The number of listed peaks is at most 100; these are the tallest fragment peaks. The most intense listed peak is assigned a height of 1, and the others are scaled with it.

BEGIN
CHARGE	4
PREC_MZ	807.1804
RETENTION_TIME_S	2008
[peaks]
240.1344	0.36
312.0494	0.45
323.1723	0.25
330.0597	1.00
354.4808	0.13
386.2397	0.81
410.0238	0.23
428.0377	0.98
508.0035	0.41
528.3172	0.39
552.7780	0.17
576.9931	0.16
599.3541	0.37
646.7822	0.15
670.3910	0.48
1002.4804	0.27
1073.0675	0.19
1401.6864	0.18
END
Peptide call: TSVSESKPVATAQSKPTTTTAAPAATAAAAAPAAK (tentative)
Fragment annotation:
386.2397  y(4)
528.3172  y(6)
599.3541  y(7)
670.3910  y(8)
1073.0675  b(22) 2+
240.1344  int(AAP)

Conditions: The protease here was trypsin.